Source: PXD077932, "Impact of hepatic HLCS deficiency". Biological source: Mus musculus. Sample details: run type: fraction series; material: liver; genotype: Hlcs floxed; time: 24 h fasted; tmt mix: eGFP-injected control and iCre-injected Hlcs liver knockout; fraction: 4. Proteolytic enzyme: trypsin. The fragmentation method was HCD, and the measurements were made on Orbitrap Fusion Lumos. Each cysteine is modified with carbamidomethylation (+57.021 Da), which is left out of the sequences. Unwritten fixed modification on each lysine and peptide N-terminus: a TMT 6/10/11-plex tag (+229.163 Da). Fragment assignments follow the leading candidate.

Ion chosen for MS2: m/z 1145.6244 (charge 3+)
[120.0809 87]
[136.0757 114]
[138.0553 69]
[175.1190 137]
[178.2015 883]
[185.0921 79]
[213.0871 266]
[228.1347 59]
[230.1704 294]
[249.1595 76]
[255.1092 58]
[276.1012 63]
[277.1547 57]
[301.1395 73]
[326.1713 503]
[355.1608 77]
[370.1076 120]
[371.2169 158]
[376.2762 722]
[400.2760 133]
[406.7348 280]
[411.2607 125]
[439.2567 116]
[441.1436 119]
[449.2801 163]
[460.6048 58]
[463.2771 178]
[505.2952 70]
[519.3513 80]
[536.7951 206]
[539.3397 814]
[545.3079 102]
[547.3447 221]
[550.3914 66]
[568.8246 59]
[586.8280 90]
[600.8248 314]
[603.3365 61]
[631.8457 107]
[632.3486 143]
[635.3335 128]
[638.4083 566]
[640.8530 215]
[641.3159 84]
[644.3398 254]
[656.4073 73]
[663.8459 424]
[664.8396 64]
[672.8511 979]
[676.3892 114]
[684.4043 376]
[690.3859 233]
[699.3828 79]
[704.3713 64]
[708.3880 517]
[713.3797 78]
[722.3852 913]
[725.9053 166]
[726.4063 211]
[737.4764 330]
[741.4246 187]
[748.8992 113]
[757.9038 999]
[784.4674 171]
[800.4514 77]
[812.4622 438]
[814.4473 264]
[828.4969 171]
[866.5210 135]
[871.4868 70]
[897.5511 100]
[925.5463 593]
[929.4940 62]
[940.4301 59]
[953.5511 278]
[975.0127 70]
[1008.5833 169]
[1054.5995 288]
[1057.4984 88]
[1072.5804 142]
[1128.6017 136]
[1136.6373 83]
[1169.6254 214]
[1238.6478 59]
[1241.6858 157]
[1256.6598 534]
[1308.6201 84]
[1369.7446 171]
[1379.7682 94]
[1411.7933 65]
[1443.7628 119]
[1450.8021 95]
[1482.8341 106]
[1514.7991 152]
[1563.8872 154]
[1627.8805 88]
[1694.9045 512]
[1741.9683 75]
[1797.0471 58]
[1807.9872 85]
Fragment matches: 376.2762: y1 +K, 539.3397: y2 +Y, 638.4083: y3 +V, 737.4764: y4 +V, 866.5210: y5 +E, 953.5511: y6 +S, 1054.5995: y7 +T, 1169.6254: y8 +D, 1256.6598: y9 +S, 1369.7446: y10 +I, 1482.8341: y11 +L, 1694.9045: y13 +PD, 1807.9872: y14 +L, 400.2760: b2 +GL, 547.3447: b3 +F, 684.4043: b4 +H, 741.4246: b5 +G, 371.2169: b5²⁺, 812.4622: b6 +A, 406.7348: b6²⁺, 925.5463: b7 +I, 463.2771: b7²⁺, 1072.5804: b8 +M(+15.99), 536.7951: b8²⁺, 600.8248: b9²⁺ +Q, 644.3398: b10²⁺ +S, 672.8511: b11²⁺ +G, 1443.7628: b12 +V, 722.3852: b12²⁺, 1514.7991: b13 +A, 757.9038: b13²⁺, 1627.8805: b14 +L, 814.4473: b14²⁺, 1238.6478: y9-H2O, 1008.5833: b8-CH4SO, 1136.6373: b9-CH4SO, 635.3335: b10-H2O²⁺, 663.8459: b11-H2O²⁺, 1379.7682: b12-CH4SO, 713.3797: b12-H2O²⁺, 1450.8021: b13-CH4SO, 748.8992: b13-H2O²⁺, 1563.8872: b14-CH4SO, 519.3513: a3, 656.4073: a4, 784.4674: a6, 897.5511: a7, 185.0921: internal PD-CO, 213.0871: internal PD, 228.1347: internal GVA, 276.1012: internal M(+15.99)Q, 326.1713: internal LPD, 439.2567: internal LLPD, 641.3159: internal PDLISD, 120.0809: imm F, 136.0757: imm Y, 230.1704: intact tag
Rank 1: GLFHGAIM(+15.99)QSGVALLPDLISDTSEVVYK
Match confidence: 0.99
Mods: oxidation on M8; Formula: C150[13C]8H254N34[15N]2O46S; Precursor error: -1.7 ppm; Matched intensity: 73%; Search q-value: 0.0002; Protein match: Pyrethroid hydrolase Ces2a (Ces2a, Q8QZR3); Location: 244-271; Order not shown by the fragments: G1-L2, P16-D17